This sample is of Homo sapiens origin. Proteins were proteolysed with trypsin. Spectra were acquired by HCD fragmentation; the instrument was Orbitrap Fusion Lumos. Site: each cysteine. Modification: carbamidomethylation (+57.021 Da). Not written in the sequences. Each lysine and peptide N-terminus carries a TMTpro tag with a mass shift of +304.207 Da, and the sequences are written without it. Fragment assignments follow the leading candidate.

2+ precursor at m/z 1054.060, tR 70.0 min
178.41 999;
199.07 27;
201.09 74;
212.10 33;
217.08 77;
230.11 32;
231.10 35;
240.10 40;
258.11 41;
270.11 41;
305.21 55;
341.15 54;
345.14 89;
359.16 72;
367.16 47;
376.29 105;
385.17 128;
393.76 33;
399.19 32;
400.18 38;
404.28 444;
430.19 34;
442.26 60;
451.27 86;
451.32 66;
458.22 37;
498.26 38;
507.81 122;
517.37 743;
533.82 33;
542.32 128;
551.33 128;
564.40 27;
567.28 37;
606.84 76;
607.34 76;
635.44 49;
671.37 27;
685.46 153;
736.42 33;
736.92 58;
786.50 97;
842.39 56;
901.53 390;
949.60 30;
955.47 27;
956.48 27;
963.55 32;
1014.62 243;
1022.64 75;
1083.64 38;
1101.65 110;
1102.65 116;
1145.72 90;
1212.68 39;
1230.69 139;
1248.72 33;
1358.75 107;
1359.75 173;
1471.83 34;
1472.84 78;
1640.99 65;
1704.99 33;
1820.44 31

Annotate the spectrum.
int(TD-H2O) 199.07, y2-H2O 201.09, int(TAG-H2O) 212.10, int(TD) 217.08, int(TAG) 230.11, int(TE) 231.10, int(EQ-H2O) 240.10, int(EQ) 258.11, cleaved tag 305.21, int(SEQ) 345.14, y4-H2O 359.16, a1 376.29, int(PATD) 385.17, b1 404.28, y5-H2O 430.19, int(LSEQ) 458.22, int(PATDL) 498.26, b2 517.37, b4 685.46, b5 786.50, b6 901.53, b7 1014.62, b8-H2O 1083.64, b8 1101.65, b8 13C 1102.65, b9-H2O 1212.68, b9 1230.69, b10 1358.75, b10 13C 1359.75, b11 1471.83

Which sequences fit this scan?
VIPATDLSEQISTAGTEA
Probability correct: 99%